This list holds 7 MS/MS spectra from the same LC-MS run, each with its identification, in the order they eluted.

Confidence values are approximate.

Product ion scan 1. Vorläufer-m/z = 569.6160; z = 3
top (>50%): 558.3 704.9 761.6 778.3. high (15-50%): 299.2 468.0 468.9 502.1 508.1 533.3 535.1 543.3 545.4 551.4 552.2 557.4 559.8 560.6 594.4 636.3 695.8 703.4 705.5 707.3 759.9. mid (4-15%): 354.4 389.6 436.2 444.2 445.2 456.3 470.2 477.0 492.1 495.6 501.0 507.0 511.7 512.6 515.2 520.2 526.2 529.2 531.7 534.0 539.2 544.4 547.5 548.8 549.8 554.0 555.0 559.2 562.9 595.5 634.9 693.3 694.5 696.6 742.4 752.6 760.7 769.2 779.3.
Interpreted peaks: y13^2+ = 704.9 | y8 = 778.3 | y14^2+ = 761.6 | y7 = 707.3 | y12^2+ = 636.3 | b3 = 299.2 | b14^2+ = 742.4 | y8 iso1 = 779.3 | b4 = 436.2 | y8^2+ = 389.6 | b10^2+ = 529.2
Potential peptides:
#1 NAIHTYTQAGSHMAAK[Label:13C(6)]: confident
Modifications: a heavy SILAC label on K16; Backbone bonds with an ion: 7 of 15; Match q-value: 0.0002; Protein: Catalase (Cat, P24270); Protein positions: 507-522

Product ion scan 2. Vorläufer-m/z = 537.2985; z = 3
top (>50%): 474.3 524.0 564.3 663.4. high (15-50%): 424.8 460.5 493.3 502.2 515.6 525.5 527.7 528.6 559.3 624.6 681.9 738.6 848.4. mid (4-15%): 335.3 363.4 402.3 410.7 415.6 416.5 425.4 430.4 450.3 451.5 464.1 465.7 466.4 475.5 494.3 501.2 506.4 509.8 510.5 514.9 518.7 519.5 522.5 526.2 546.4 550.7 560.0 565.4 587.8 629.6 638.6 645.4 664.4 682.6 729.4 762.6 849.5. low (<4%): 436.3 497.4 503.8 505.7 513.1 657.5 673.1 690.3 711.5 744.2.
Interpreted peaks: y7 = 663.4 | b8^2+ = 474.3 | b9^2+ = 524.0 | y6 = 564.3 | y5 = 493.3 | b7^2+ = 424.8 | y14^2+ = 738.6 | b10^2+ = 559.3 | y12^2+ = 624.6 | b7 = 848.4 | y13^2+ = 681.9 | y7 iso1 = 664.4 | y5 iso1 = 494.3 | y8 = 762.6 | y6-H2O = 546.4 | b4 = 526.2 | b7 iso1 = 849.5 | b3 = 363.4 | y9^2+ = 450.3 | y4 = 436.3
Potential peptides:
#1 K[Label:13C(6)]LDYGQHVVAGTPGR[Label:13C(6)]: confident
Modifications: a heavy SILAC label on K1 and a heavy SILAC label on R15; Backbone bonds with an ion: 10 of 14; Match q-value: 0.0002

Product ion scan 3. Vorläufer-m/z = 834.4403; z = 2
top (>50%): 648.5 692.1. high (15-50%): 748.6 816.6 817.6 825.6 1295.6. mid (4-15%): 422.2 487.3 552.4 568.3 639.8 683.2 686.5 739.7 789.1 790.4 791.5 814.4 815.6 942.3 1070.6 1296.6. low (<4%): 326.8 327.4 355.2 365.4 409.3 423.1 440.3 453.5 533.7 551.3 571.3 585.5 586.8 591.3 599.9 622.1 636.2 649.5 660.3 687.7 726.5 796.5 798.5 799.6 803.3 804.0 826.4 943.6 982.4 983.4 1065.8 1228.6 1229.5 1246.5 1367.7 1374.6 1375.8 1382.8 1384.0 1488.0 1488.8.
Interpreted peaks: y11^2+ = 648.5 | y12^2+ = 692.1 | y11 = 1295.6 | y13^2+ = 748.6 | precursor-H2O^2+ = 825.6 | y11 iso1 = 1296.6 | y4 = 422.2 | y7 = 814.4 | y8 = 942.3 | y6 = 686.5 | y9 = 1070.6 | y5-NH3 = 568.3 | y10^2+ = 599.9 | b11 = 1246.5 | y5 = 585.5 | b11-NH3 = 1229.5 | y3 = 365.4 | b11-H2O = 1228.6 | y12 = 1382.8 | b9 = 982.4 | y4 iso1 = 423.1 | b13 = 1374.6 | b7 = 726.5 | y6 iso1 = 687.7 | y7-H2O = 796.5 | b4-H2O = 355.2
Potential peptides:
#1 TALSPQQQQTYGAIR[Label:13C(6)]: confident
Modifications: a heavy SILAC label on R15; Backbone bonds with an ion: 12 of 14; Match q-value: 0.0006; Protein: Mechanosensitive cation channel TMEM63A (Tmem63a, Q91YT8); Protein positions: 764-778

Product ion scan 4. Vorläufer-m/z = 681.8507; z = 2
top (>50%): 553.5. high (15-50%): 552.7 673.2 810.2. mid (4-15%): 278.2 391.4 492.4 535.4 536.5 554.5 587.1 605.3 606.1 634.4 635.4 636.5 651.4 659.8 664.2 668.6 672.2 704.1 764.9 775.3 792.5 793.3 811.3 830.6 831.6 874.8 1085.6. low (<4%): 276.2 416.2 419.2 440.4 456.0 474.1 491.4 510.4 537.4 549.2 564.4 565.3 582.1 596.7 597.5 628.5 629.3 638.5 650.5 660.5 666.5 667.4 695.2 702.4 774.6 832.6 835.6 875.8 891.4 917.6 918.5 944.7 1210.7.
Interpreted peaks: y4 = 553.5 | b7 = 810.2 | precursor-H2O^2+ = 673.2 | y6^2+ = 391.4 | y4-H2O = 535.4 | b7-H2O = 792.5 | b7 iso1 = 811.3 | b9 = 1085.6 | y4 iso1 = 554.5 | y2 = 278.2 | y5-NH3 = 651.4 | y5 = 668.6 | b5-NH3 = 565.3 | y5-H2O = 650.5 | a6 = 667.4 | b4 = 419.2 | y7 = 944.7 | y3 = 440.4 | y10^2+ = 638.5
Potential peptides:
#1 SGNC[Carbamidomethyl]YLDIR[Label:13C(6)]PR[Label:13C(6)]: confident
Modifications: carbamidomethylation on C4, a heavy SILAC label on R9 and a heavy SILAC label on R11; Backbone bonds with an ion: 7 of 10; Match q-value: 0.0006; Protein: Fibrillin-1 (Fbn1, Q61554); Protein positions: 1533-1543

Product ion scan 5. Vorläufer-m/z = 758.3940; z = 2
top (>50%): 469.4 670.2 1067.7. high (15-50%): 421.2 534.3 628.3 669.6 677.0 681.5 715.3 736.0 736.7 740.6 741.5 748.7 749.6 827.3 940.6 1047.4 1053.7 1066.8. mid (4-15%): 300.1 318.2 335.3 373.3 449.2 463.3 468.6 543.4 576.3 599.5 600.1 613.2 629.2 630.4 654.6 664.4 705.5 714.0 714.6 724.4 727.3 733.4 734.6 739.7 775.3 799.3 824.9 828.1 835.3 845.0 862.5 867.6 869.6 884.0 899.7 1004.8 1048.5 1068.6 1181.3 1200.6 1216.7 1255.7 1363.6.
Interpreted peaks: y10 = 1067.7 | y4 = 469.4 | b10 = 1047.4 | y10^2+ = 534.3 | precursor-H2O^2+ = 749.6 | y13^2+ = 677.0 | y6 = 681.5 | y12^2+ = 628.3 | a4 = 421.2 | y10 iso1 = 1068.6 | y11^2+ = 600.1 | b4 = 449.2 | b10 iso1 = 1048.5 | b3-H2O = 300.1 | y6-NH3 = 664.4 | y8 = 899.7 | y12 = 1255.7 | b8 = 835.3 | b6-H2O = 599.5 | y3 = 335.3
Potential peptides:
#1 YPGMPAFAPDK[Label:13C(6)]PGR[Label:13C(6)]: confident
Modifications: a heavy SILAC label on K11 and a heavy SILAC label on R14; Backbone bonds with an ion: 8 of 13; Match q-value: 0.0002; Protein: Serum paraoxonase/lactonase 3 (Pon3, Q62087); Protein positions: 71-84

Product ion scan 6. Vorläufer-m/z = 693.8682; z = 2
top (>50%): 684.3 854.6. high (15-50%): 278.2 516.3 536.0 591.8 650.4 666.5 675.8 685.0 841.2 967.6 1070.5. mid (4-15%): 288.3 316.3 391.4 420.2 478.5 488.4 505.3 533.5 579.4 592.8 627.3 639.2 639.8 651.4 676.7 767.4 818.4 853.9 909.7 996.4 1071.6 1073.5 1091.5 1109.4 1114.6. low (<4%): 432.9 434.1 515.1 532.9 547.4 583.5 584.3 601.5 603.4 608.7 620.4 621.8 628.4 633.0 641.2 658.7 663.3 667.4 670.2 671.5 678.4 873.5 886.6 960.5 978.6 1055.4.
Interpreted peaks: y8 = 854.6 | precursor-H2O^2+ = 685.0 | y9 = 967.6 | y2 = 278.2 | y6 = 666.5 | b5-NH3 = 516.3 | b11-H2O = 1091.5 | b11 = 1109.4 | y7 = 767.4 | b5 = 533.5 | b4 = 420.2 | y3 = 391.4 | y5 = 579.4 | a5 = 505.3 | y10 = 1114.6 | y4 = 478.5 | b10 = 996.4 | b6 = 620.4 | y6 iso1 = 667.4 | b10-H2O = 978.6 | b6-NH3 = 603.4
Potential peptides:
#1 TGNFISTSTSLPR[Label:13C(6)]: confident
Modifications: a heavy SILAC label on R13; Backbone bonds with an ion: 9 of 12; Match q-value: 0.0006; Protein: U3 small nucleolar RNA-associated protein 18 homolog (Utp18, Q5SSI6); Protein positions: 217-229

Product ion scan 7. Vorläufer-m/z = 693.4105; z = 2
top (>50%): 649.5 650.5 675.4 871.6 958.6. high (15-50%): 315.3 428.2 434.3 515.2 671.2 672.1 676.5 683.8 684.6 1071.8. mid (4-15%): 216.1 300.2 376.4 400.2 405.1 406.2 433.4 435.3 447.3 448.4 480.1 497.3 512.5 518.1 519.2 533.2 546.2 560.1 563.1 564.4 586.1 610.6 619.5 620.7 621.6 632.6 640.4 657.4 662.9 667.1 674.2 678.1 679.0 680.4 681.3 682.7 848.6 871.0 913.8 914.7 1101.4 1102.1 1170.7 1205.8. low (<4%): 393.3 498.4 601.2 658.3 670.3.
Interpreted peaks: y9 = 958.6 | y8 = 871.6 | precursor-H2O^2+ = 684.6 | y10 = 1071.8 | b5 = 515.2 | b3 = 315.3 | b4 = 428.2 | y11 = 1170.7 | b5-H2O = 497.3 | b12 = 1205.8 | b2 = 216.1 | y9^2+ = 480.1 | y5 = 564.4 | y11^2+ = 586.1 | a4 = 400.2
Potential peptides:
#1 SQVISPPLAQAIR[Label:13C(6)]: confident
Modifications: a heavy SILAC label on R13; Backbone bonds with an ion: 6 of 12; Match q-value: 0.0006; Protein: Lamina-associated polypeptide 2, isoforms alpha/zeta (Tmpo, Q61033); Protein positions: 364-376

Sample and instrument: Sampled organism(s): Mus musculus. The sample: strain: TtT/GF; material: cultured cells; silac mix: vehicle (light) and TGFβ (heavy); fraction: fraction 21. Proteolysis: trypsin. The peptides were measured on LTQ Orbitrap. The fragment scans are low resolution (about ±0.5 m/z).